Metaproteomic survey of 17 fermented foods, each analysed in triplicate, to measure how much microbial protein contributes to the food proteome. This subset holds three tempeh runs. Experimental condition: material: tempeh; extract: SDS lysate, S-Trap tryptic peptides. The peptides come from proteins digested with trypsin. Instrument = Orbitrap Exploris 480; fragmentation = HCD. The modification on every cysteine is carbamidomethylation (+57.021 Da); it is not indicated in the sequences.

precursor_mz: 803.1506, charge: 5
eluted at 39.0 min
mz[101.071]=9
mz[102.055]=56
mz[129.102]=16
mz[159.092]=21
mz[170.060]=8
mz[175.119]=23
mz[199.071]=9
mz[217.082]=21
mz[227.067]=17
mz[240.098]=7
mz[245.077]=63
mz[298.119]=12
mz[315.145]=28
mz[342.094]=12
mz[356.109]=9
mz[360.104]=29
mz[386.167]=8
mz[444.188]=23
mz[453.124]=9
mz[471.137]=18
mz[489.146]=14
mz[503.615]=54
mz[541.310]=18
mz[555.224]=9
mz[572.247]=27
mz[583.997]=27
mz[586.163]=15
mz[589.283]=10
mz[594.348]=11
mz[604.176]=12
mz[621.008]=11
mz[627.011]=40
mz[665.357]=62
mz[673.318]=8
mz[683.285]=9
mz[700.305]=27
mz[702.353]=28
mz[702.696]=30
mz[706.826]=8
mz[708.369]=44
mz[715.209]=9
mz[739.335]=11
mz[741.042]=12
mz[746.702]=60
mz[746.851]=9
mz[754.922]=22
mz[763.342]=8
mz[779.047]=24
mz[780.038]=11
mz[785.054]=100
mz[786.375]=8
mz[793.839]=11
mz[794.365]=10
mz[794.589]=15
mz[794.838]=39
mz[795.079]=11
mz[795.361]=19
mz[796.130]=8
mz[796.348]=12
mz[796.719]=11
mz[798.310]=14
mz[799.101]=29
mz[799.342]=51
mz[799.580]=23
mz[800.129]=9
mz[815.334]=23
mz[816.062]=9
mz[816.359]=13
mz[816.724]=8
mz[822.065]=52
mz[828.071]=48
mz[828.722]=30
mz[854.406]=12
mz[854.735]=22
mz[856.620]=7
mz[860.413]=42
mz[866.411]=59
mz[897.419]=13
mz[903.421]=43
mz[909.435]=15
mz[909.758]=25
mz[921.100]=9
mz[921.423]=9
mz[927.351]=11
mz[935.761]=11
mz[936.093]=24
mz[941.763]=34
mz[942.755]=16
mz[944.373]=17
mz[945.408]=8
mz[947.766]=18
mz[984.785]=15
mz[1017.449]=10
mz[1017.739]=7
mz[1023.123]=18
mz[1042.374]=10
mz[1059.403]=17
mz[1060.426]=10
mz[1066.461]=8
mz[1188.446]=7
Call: unidentified
Measured neutral mass: 4010.717 Da